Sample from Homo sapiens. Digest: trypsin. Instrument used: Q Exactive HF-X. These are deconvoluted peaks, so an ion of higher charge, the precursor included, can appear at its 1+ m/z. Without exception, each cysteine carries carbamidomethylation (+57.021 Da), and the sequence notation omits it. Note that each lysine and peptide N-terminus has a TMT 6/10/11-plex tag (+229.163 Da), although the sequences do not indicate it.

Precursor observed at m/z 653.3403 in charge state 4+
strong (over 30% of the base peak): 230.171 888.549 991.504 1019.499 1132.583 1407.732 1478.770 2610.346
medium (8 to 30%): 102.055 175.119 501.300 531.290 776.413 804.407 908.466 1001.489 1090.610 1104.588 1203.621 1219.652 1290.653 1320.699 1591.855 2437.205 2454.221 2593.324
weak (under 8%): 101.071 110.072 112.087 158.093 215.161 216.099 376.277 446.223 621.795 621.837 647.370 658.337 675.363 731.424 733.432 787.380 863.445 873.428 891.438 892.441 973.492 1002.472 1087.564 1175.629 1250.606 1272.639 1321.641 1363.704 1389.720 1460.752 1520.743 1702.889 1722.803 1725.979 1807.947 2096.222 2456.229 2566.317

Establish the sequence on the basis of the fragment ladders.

For the precursor at m/z 653.3403 in charge state 4+, the neutral mass is 2609.332 Da.

Reading from the C-terminal end, the y series starts at water plus a proton (19.018):
y1 175.119: +156.101 = R
y(n) 531.290: +356.171 = a stretch that the mass alone does not identify
y(n) 888.549: +357.259 = K(+229.16)
y(n) 1090.610: +202.061 = perhaps A + M, or D + S (order unknown)
y(n) 1219.652: +129.042 = E
y(n) 1320.699: +101.047 = T
y(n) 1407.732: +87.033 = S
y(n) 1478.770: +71.038 = A
y(n) 1591.855: +113.085 = L/I
From the last y ion up to MH+: 1018.48 = a stretch that the mass alone does not identify

b series, read from the N-terminus, beginning at a proton (1.007):
b2 501.300: +500.293 = perhaps D + R, after taking off the terminal +229.16 (order unknown)
b4 675.363: +174.063 = perhaps S + S
b5 804.407: +129.044 = E
b6 891.438: +87.031 = S
b7 1019.499: +128.061 = Q
b8 1132.583: +113.084 = L/I
b9 1203.621: +71.038 = A
b10 1290.653: +87.032 = S
b12 1520.743: +230.090 = perhaps E + T, or M + V (order unknown)
b14 1722.803: +202.060 = perhaps A + M, or D + S (order unknown)

Together the steps give <gap 500.293><gap 174.063>ESQLASTE<gap 202.060>K<gap 356.171>R, with each open stretch written as its mass. I and L are not distinguished.

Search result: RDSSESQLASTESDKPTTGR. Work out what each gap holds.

500.293 = (+229.16)-RD (calculated 500.291)
174.063 = SS (calculated 174.064)
202.060 = SD (calculated 202.059)
356.171 = PTTG (calculated 356.170)
Peptide mass: 2609.330 Da (calculated).

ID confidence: 99%
Explained peaks:
101.071: Imm-Q
102.055: Imm-E
112.087: Imm-R-NH3
158.093: y1-NH3
175.119: y1
216.099: SQ internal
230.171: cleaved tag
446.223: b6 2+
501.300: b2
531.290: y5
647.370: a4
658.337: b4-NH3
675.363: b4
776.413: a5
787.380: b5-NH3
804.407: b5
863.445: a6
873.428: b6-H2O
888.549: y6
891.438: b6
892.441: b6 13C
991.504: a7
1001.489: b7-H2O
1002.472: b7-NH3
1019.499: b7
1090.610: y8
1104.588: a8
1132.583: b8
1175.629: a9
1203.621: b9
1219.652: y9
1272.639: b10-H2O
1290.653: b10
1320.699: y10
1389.720: y11-H2O
1407.732: y11
1460.752: y12-H2O
1478.770: y12
1520.743: b12
1591.855: y13
1702.889: y14-NH3
1722.803: b14
2610.346: precursor